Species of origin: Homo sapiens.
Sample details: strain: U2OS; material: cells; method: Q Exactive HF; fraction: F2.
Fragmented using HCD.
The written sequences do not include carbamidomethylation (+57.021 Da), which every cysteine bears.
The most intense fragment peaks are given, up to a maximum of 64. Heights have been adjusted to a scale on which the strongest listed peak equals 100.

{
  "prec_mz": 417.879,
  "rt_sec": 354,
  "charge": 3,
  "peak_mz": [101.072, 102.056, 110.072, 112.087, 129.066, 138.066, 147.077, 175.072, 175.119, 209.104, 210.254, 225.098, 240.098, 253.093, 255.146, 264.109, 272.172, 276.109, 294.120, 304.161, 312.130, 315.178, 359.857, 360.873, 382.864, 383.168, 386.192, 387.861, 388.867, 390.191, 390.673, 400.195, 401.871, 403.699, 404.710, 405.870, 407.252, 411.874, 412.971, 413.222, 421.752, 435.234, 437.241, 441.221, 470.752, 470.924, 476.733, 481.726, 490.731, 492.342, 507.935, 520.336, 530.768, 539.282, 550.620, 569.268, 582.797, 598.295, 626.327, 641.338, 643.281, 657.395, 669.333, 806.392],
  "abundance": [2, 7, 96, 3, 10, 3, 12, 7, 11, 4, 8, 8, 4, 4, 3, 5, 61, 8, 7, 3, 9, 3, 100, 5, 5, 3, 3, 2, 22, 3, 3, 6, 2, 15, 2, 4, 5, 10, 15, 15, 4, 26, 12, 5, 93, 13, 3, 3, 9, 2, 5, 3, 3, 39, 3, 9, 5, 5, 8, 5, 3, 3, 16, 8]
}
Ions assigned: imm Q at 101.072, imm E at 102.056, imm H at 110.072, imm R-NH3 at 112.087, a2 at 147.077, b2 at 175.072, y1 at 175.119, internal-HA at 209.104, internal-SH at 225.098, y2-NH3 at 255.146, y2 at 272.172, b3-H2O at 294.120, b3 at 312.130, internal-ASR at 315.178, y9^3+ at 359.857, b4 at 383.168, y10^3+ at 388.867, precursor-H2O^3+ at 411.874, y7^2+ at 435.234, y8^2+ at 470.752, b9-H2O^2+ at 481.726, b9^2+ at 490.731, y9-NH3^2+ at 530.768, y9^2+ at 539.282, y10^2+ at 582.797, y5 at 626.327
ID: SSHASRPQEPR (prob. 99%)
Modifications: none
Elemental formula: C50H82N20O18
Explained intensity: 71%
Bonds covered: 7 of 10
Observed mass: 1250.615 Da